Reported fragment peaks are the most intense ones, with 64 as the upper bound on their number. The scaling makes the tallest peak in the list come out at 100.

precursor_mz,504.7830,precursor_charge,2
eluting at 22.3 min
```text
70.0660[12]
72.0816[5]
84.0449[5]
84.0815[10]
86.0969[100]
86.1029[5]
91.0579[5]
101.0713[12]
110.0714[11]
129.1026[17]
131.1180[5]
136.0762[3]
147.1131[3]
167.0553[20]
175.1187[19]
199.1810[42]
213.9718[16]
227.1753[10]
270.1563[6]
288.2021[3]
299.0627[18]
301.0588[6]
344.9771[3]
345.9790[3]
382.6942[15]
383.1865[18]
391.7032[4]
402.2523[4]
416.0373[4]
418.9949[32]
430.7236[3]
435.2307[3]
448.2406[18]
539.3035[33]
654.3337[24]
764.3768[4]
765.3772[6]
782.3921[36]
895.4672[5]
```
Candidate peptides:
* ILQDHNIR, 99%
Modifications: none
Molecular formula: C43H73N15O13
Error: +0.2 ppm
Bond coverage: 7 of 7
Protein match: Sulfatase N-terminal domain-containing protein (DPMN_027439, A0A9D4RDG2)
Species: Dreissena polymorpha
Neutral mass: 1007.551 Da
Residues whose order the peaks leave open: none
Fragment ions: 84.0449 imm(Q-NH3) | 86.0969 imm(L/I) | 101.0713 imm(Q) | 110.0714 imm(H) | 175.1187 y1+ | 199.1810 a2+ | 227.1753 b2+ | 270.1563 y4++ | 288.2021 y2+ | 382.6942 y6-H2O++ | 383.1865 y6-NH3++ | 391.7032 y6++ | 402.2523 y3+ | 448.2406 y7++ | 539.3035 y4+ | 654.3337 y5+ | 764.3768 y6-H2O+ | 782.3921 y6+ | 895.4672 y7+

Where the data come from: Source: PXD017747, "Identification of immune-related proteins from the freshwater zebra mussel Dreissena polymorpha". The sample was sourced from Dreissena polymorpha. enzyme=trypsin. Measured on Q Exactive HF.